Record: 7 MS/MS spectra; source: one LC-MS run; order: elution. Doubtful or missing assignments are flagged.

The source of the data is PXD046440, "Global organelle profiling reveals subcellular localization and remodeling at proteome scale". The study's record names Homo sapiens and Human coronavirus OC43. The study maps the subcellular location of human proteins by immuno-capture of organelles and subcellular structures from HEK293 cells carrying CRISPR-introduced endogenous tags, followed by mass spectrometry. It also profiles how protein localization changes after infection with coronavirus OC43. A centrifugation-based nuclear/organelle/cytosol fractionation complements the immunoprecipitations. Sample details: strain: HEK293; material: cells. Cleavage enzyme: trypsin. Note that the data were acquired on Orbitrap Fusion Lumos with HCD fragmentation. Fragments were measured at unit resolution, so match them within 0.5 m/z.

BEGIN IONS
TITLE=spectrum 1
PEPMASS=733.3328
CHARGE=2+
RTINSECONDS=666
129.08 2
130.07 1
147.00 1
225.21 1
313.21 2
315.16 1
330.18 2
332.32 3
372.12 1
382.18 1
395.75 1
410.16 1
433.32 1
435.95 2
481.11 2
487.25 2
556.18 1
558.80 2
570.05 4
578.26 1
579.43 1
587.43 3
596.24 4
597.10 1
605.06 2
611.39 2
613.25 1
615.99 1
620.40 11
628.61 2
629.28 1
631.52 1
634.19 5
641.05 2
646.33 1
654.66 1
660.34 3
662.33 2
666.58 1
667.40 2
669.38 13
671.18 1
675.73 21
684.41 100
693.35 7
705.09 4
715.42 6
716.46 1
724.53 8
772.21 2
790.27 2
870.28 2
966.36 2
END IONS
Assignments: none made
Candidate: none found
Observed mass: 1464.651 Da

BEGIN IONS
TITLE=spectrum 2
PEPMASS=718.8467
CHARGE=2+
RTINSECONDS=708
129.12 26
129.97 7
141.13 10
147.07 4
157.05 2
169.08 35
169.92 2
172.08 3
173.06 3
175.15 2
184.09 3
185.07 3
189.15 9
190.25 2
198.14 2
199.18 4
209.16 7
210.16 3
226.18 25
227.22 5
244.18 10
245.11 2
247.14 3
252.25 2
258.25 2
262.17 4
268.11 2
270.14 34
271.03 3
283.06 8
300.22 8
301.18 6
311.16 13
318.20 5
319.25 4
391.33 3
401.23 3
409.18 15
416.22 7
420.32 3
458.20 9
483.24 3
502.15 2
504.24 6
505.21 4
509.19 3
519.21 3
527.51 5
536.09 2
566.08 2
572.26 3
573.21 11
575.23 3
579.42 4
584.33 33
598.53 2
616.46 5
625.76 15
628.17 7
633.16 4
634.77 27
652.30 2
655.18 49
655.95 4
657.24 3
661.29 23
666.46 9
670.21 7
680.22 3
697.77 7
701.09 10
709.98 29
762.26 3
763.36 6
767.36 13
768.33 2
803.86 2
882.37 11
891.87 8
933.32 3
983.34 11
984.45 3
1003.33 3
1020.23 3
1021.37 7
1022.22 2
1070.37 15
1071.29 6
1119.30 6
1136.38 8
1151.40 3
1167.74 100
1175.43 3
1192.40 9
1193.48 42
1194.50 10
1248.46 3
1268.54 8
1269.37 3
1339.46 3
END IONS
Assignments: 141.13 -> a2; 157.05 -> y1-H2O; 169.08 -> b2; 175.15 -> y1; 270.14 -> b3; 579.42 -> y5; 584.33 -> y11^2; 625.76 -> y12-H2O^2; 634.77 -> y12^2; 652.30 -> b7-H2O; 661.29 -> y13-H2O^2; 709.98 -> parent-H2O^2; 767.36 -> y7; 768.33 -> y7 iso1; 882.37 -> y8; 983.34 -> y9; 984.45 -> y9 iso1; 1070.37 -> y10; 1071.29 -> y10 iso1; 1167.74 -> y11; 1268.54 -> y12; 1269.37 -> y12 iso1
Candidate: PATPSTDSTTTTTR
Match probability: 99%
Other possibilities: n/a
Mods: none; Precursor mass error: -0.2 ppm; Protein: Dystroglycan 1 (DAG1, Q14118); Observed mass: 1435.679 Da

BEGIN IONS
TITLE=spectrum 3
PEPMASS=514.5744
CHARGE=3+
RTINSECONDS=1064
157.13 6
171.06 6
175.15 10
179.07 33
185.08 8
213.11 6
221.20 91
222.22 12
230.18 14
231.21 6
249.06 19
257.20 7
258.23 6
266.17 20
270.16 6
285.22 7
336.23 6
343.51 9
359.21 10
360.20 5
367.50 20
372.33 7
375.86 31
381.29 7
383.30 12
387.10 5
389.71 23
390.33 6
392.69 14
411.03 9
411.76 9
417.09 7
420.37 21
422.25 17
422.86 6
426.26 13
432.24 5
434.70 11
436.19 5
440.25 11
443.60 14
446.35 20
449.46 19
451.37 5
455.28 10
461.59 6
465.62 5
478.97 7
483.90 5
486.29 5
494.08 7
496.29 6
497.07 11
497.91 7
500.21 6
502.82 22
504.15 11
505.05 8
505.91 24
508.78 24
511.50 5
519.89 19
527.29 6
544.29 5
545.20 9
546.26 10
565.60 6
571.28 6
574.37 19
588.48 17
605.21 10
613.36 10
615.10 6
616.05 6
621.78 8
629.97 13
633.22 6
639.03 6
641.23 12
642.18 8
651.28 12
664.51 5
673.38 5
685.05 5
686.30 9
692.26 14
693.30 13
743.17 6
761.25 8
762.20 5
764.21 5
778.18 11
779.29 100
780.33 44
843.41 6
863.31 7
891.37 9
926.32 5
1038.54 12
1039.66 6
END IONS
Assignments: 179.07 -> y1; 266.17 -> y2; 367.50 -> b3 or y3; 389.71 -> b6^2; 392.69 -> y9^3 or b9^3; 446.35 -> b7^2; 451.37 -> y7^2; 486.29 -> y4-H2O; 504.15 -> y4; 519.89 -> b8^2; 527.29 -> b4; 588.48 -> y9^2 or b9^2; 629.97 -> b10-H2O^2; 639.03 -> b10^2; 651.28 -> y5; 1038.54 -> b8; 1039.66 -> b8 iso1
Candidate: RLPC[Carbamidomethyl]NHIFHTSC[Carbamidomethyl]
Match probability: 99%
Other possibilities: n/a
Mods: carbamidomethylation on C4 and carbamidomethylation on C12; Precursor mass error: -0.9 ppm; Protein: E3 ubiquitin-protein ligase synoviolin (SYVN1, Q86TM6); Observed mass: 1540.701 Da

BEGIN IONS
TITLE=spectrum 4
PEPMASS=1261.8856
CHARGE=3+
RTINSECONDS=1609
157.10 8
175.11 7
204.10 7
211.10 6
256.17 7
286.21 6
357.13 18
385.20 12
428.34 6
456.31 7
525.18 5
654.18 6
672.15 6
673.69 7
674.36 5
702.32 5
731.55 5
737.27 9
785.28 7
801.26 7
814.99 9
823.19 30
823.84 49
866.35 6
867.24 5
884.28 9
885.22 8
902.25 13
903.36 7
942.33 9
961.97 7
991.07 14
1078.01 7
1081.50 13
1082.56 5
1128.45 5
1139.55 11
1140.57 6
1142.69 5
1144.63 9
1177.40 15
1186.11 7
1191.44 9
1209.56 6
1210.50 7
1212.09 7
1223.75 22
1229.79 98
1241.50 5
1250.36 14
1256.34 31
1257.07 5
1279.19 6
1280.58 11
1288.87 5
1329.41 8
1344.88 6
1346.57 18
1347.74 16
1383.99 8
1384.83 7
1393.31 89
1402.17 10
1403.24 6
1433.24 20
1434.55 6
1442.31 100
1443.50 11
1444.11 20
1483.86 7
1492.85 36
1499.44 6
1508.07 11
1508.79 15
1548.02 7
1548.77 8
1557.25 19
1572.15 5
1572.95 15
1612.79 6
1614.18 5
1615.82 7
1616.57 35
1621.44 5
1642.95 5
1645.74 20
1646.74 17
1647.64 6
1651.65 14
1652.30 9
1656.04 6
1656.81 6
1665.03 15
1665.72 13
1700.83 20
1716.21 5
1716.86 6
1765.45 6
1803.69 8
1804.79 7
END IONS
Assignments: 175.11 -> y1; 256.17 -> b3; 286.21 -> y2-H2O; 357.13 -> a4; 385.20 -> b4; 456.31 -> b5; 525.18 -> b6-H2O; 672.15 -> b7; 731.55 -> y12^2; 737.27 -> y6; 801.26 -> b8; 823.84 -> y22^3 or y14^2; 866.35 -> y7; 884.28 -> b9-H2O; 902.25 -> b9 or b18^2; 991.07 -> y17^2; 1081.50 -> y9; 1082.56 -> y9 iso1; 1142.69 -> y21-H3PO4^2; 1186.11 -> y22-H3PO4^2; 1191.44 -> y21^2 or y10-H2O; 1209.56 -> y10; 1329.41 -> y24^2; 1346.57 -> y11; 1347.74 -> y11 iso1; 1393.31 -> y25^2; 1508.07 -> y28-H3PO4^2; 1572.15 -> y29-H3PO4^2; 1615.82 -> y30-H3PO4^2; 1621.44 -> y29^2; 1645.74 -> y14; 1646.74 -> y14 iso1; 1651.65 -> y31-H3PO4^2; 1665.03 -> y30^2; 1803.69 -> b18; 1804.79 -> b18 iso1
Candidate: VGVEASEETPQTSSSSARPGT[Phospho]PSDHQSQEASQFER
Match probability: 65%
Other possibilities: VGVEASEETPQTSSS[Phospho]SARPGTPSDHQSQEASQFER (prob. 15%); VGVEASEETPQTSSSS[Phospho]ARPGTPSDHQSQEASQFER (prob. 10%); VGVEASEETPQTSS[Phospho]SSARPGTPSDHQSQEASQFER (prob. 5%)
Same sequence; the site is what is uncertain.
Protein: GRB10-interacting GYF protein 2 (GIGYF2, Q6Y7W6); Observed mass: 3782.635 Da

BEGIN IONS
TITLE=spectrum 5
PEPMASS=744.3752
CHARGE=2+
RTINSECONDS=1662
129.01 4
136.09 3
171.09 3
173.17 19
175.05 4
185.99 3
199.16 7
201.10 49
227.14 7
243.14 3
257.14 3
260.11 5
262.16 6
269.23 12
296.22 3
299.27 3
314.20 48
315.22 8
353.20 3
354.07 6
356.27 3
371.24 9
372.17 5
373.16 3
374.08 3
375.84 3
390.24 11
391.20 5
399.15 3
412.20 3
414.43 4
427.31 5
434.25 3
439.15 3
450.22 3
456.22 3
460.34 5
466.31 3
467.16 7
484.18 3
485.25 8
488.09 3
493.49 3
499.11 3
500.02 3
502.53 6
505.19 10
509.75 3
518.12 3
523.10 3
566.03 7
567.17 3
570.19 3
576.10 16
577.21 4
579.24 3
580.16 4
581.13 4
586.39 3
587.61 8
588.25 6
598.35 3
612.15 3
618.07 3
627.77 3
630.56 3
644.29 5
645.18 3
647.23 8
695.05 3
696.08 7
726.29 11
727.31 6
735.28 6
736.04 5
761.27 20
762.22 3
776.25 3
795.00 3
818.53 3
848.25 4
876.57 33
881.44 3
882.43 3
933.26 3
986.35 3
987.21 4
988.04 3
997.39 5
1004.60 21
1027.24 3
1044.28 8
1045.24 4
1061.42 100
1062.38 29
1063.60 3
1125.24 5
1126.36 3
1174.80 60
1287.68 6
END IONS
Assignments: 173.17 -> a2; 175.05 -> y1; 201.10 -> b2; 262.16 -> y2; 296.22 -> b3-H2O; 314.20 -> b3; 390.24 -> y3; 427.31 -> b4; 456.22 -> a5; 466.31 -> b5-H2O; 484.18 -> b5; 505.19 -> y4; 576.10 -> y5; 577.21 -> y5 iso1; 647.23 -> y6; 761.27 -> y7; 762.22 -> y7 iso1; 876.57 -> y8; 986.35 -> y9-H2O; 1004.60 -> y9; 1044.28 -> y10-NH3; 1045.24 -> y10-NH3 iso1; 1061.42 -> y10; 1062.38 -> y10 iso1; 1174.80 -> y11; 1287.68 -> y12
Candidate: SLILGQDNAADQSR
Match probability: 99%
Other possibilities: n/a
Mods: none; Precursor mass error: -1.2 ppm; Protein: ER membrane protein complex subunit 3 (EMC3, Q9P0I2); Observed mass: 1486.736 Da

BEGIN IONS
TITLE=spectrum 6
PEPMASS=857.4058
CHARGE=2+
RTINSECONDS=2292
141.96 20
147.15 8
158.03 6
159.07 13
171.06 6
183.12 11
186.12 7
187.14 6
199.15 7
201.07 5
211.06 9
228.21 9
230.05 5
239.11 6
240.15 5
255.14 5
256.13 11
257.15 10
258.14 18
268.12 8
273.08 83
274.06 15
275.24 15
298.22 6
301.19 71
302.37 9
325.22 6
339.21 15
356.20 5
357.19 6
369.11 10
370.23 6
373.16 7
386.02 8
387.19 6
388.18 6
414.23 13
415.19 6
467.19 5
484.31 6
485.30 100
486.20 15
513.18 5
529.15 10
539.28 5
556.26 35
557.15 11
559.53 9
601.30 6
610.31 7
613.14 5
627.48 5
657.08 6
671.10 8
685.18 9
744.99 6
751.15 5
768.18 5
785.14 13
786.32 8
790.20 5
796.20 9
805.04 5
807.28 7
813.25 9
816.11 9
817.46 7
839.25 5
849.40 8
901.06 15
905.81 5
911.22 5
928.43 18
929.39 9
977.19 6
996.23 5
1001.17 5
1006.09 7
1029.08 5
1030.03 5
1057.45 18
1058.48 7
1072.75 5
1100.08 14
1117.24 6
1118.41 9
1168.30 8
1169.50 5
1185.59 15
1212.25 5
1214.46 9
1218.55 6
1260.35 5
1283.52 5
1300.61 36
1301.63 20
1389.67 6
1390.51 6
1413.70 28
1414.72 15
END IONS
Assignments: 147.15 -> y1; 159.07 -> imm W; 258.14 -> y2-NH3; 273.08 -> a2; 301.19 -> b2; 388.18 -> y3; 414.23 -> b3; 485.30 -> y4; 486.20 -> y4 iso1; 529.15 -> b4; 539.28 -> y5-NH3; 556.26 -> y5; 557.15 -> y5 iso1; 685.18 -> y6; 813.25 -> y7; 928.43 -> y8; 929.39 -> y8 iso1; 1057.45 -> y9; 1058.48 -> y9 iso1; 1185.59 -> y10; 1283.52 -> y11-NH3; 1300.61 -> y11; 1301.63 -> y11 iso1; 1413.70 -> y12; 1414.72 -> y12 iso1
Candidate: [Carbamidomethyl]-GWLDQEDQEAPLQK
Match probability: 70%
Other possibilities: something else (prob. 30%)
Observed mass: 1712.797 Da

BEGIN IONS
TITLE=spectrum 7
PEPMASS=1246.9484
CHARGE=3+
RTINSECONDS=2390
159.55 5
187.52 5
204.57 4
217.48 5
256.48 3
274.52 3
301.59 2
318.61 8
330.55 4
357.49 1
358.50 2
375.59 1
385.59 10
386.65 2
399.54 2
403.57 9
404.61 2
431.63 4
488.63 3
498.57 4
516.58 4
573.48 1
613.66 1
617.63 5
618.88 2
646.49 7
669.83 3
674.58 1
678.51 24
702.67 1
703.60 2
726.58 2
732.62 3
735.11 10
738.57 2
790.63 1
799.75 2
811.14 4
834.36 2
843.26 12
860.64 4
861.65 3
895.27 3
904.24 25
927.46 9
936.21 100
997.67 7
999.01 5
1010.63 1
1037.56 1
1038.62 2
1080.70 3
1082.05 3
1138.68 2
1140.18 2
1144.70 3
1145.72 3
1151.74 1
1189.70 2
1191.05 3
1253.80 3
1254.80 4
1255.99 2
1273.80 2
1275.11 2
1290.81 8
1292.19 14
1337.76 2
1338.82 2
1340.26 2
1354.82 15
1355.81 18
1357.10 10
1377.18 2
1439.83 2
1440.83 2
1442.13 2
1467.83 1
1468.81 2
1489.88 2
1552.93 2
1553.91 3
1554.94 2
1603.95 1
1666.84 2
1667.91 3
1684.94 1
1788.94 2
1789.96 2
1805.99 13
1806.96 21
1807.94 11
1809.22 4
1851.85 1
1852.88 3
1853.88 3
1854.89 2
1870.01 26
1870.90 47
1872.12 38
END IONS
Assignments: none made
Candidate: no confident match
Observed mass: 3737.823 Da